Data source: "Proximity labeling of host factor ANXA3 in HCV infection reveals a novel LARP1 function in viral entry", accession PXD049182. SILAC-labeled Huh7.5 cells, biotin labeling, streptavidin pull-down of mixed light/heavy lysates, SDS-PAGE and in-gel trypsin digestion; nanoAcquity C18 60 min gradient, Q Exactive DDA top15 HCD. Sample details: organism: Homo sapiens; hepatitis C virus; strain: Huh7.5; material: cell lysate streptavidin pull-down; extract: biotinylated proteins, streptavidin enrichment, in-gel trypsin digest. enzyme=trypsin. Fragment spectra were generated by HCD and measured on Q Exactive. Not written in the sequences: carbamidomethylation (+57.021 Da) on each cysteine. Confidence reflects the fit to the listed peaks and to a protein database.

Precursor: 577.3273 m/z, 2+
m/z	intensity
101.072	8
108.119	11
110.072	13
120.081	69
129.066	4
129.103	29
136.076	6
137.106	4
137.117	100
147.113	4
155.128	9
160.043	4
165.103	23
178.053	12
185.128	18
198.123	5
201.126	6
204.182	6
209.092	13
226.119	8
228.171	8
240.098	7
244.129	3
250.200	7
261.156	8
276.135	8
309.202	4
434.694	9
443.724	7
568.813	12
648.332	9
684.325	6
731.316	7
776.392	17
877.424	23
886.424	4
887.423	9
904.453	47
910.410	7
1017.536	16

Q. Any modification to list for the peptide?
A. Yes. Modification(s): a heavy SILAC label on K1 and a heavy SILAC label on R9.

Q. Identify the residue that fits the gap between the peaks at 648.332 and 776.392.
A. The spacing of 128.060 matches glutamine (Q), whose residue mass is 128.059.

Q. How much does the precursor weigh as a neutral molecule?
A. Take the m/z, subtract 1.00728, multiply what remains by 2, and you get 1152.640 Da.

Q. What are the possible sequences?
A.
#1 K[+8.0142]IQQNTFTR[+10.0083]	99%

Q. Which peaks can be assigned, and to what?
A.
m/z 185.128: y1
m/z 648.332: y5
m/z 776.392: y6
m/z 904.453: y7
m/z 1017.536: y8
m/z 250.200: b2
m/z 887.423: y7-NH3
m/z 443.724: y7-H2O++
m/z 568.813: parent-NH3++
m/z 101.072: immonium Q
m/z 120.081: immonium F